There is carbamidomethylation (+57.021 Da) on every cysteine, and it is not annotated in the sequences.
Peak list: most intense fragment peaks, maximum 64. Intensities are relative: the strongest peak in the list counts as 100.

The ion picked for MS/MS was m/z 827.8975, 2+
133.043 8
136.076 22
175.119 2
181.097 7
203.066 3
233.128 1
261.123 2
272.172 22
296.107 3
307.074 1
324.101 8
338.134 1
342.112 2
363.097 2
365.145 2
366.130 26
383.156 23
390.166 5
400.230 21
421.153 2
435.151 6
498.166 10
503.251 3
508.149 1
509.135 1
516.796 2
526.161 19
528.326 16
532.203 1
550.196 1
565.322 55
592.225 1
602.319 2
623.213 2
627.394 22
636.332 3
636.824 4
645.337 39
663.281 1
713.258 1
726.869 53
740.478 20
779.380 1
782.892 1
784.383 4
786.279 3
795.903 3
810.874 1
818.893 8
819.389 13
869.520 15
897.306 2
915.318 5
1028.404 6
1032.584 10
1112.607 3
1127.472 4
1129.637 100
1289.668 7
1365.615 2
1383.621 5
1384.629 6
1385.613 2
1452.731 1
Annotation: y1 (175.119), y2 (272.172), y3 (400.230), y4 (528.326), y5 (627.394), y6 (740.478), y7 (869.520), y8 (1032.584), y8^2+ (516.796), y9 (1129.637), y9^2+ (565.322), y10 (1289.668), y10^2+ (645.337), y11 (1452.731), y11^2+ (726.869), y12^2+ (784.383), b2 (203.066), b3 (366.130), b4 (526.161), b5 (623.213), b6 (786.279), b7 (915.318), b8 (1028.404), b9 (1127.472), b11 (1383.621), y9-NH3 (1112.607), y10-H2O^2+ (636.332), y10-NH3^2+ (636.824), b4-H2O (508.149), b7-H2O (897.306), b11-H2O (1365.615), a3 (338.134), a4 (498.166), parent-H2O^2+ (818.893), parent-NH3^2+ (819.389), PY-CO internal (233.128), PY internal (261.123), YC-CO internal (296.107), YC internal (324.101), PYE internal (390.166), YCP internal (421.153), PYEI internal (503.251), CPYE internal (550.196), PYEIV internal (602.319), immonium C(cam) (133.043), immonium Y (136.076), b11 isotope (1384.629)
Assignment: SDYCPYEIVKQPR (high)
Modified residues: only the fixed ones
Formula: C73H111N19O23S
Monoisotopic mass: 1653.7821 Da
Mass error: -1.0 ppm
Intensity explained: 91%
Observed mass: 1653.780 Da
Order taken from the database: none

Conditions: Frag. method: HCD. These are synthetic peptides, not a digest.